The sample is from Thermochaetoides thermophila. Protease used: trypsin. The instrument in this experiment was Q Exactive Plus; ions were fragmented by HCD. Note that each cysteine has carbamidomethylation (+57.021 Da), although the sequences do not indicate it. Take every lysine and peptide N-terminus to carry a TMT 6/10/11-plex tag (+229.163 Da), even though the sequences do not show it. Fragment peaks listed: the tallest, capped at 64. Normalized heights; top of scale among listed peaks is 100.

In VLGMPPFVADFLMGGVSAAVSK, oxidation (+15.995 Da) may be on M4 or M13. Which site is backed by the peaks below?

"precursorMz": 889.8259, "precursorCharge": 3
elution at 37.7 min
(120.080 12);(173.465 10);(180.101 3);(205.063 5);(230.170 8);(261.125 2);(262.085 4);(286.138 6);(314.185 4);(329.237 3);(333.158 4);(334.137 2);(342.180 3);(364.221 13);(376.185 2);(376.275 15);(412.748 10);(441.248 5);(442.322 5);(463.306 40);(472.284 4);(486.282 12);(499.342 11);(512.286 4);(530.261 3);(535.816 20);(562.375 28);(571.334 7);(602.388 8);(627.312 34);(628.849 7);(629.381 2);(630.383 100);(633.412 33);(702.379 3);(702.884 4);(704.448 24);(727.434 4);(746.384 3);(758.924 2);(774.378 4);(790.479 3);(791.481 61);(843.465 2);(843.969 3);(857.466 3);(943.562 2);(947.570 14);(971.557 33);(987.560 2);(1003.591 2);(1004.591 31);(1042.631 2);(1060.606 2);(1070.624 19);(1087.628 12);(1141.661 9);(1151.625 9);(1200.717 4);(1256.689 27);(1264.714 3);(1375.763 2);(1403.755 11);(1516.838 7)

b4 at 630.383, b7 at 971.557 and b10 at 1256.689 can be explained by M13 but not by M4. It sits on M13: VLGMPPFVADFLM[+15.9949]GGVSAAVSK.

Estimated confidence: 99%
Ion assignments:
m/z 120.080: immonium F
m/z 205.063: internal M[+15.9949]G
m/z 230.170: intact tag
m/z 261.125: internal LM[+15.9949]
m/z 262.085: internal M[+15.9949]GG
m/z 286.138: internal VAD
m/z 329.237: b1
m/z 334.137: internal ADF
m/z 342.180: internal PPF
m/z 376.185: internal DFL
m/z 376.275: y1
m/z 441.248: internal PPFV
m/z 442.322: b2
m/z 463.306: y2
m/z 499.342: b3
m/z 512.286: internal PPFVA
m/z 530.261: internal PFVAD
m/z 562.375: y3
m/z 602.388: a4
m/z 627.312: internal PPFVAD
m/z 630.383: b4
m/z 633.412: y4
m/z 704.448: y5
m/z 727.434: b5
m/z 791.481: y6
m/z 943.562: a7
m/z 947.570: y8
m/z 971.557: b7
m/z 987.560: y9-NH3
m/z 1004.591: y9
m/z 1042.631: a8
m/z 1070.624: b8
m/z 1087.628: y10-CH4SO
m/z 1141.661: b9
m/z 1151.625: y10
m/z 1200.717: y11-CH4SO
m/z 1256.689: b10
m/z 1264.714: y11
m/z 1375.763: a11
m/z 1403.755: b11
m/z 1516.838: b12